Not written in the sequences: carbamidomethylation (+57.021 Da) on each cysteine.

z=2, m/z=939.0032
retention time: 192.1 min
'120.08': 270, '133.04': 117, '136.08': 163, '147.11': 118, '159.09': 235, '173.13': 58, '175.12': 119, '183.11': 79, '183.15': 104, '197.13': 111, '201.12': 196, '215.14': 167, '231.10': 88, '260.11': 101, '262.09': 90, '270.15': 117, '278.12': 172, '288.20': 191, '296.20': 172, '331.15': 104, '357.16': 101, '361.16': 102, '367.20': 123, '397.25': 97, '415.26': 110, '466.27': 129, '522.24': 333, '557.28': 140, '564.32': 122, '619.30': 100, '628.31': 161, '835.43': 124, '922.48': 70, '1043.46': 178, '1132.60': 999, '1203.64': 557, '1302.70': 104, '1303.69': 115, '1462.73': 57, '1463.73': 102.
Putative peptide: VTLTCVAPLSGVDFQ(deam)LR [0.99]
Matched intensity: 67%
Cleavages seen: 9 of 16
Protein: Alpha-1B-glycoprotein (A1BG, P04217)
Organism: Homo sapiens
Neutral mass: 1875.992 Da
Order not shown by the fragments: V1-T2, L3-T4, P8-S10, G11-D13, F14-Q15
Peaks accounted for:
'120.08': 270 Imm-F, '133.04': 117 Imm-C(cam), '136.08': 163 ?, '147.11': 118 ?, '159.09': 235 ?, '173.13': 58 a2, '175.12': 119 y1, '183.11': 79 b2-18, '183.15': 104 ?, '197.13': 111 int(TL-18), '201.12': 196 b2, '215.14': 167 int(TL), '231.10': 88 ?, '260.11': 101 int(CV), '262.09': 90 int(TC), '270.15': 117 ?, '278.12': 172 ?, '288.20': 191 y2, '296.20': 172 b3-18, '331.15': 104 int(CVA), '357.16': 101 ?, '361.16': 102 int(TCV), '367.20': 123 ?, '397.25': 97 b4-18, '415.26': 110 b4, '466.27': 129 ?, '522.24': 333 ?, '557.28': 140 b5-18, '564.32': 122 y4, '619.30': 100 ?, '628.31': 161 ?, '835.43': 124 y7, '922.48': 70 ?, '1043.46': 178 ?, '1132.60': 999 y10, '1203.64': 557 y11, '1302.70': 104 y12, '1303.69': 115 y12 iso1, '1462.73': 57 y13, '1463.73': 102 y13 iso1.

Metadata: Sample species: Homo sapiens. The proteins underwent trypsin digestion. Frag. method: HCD.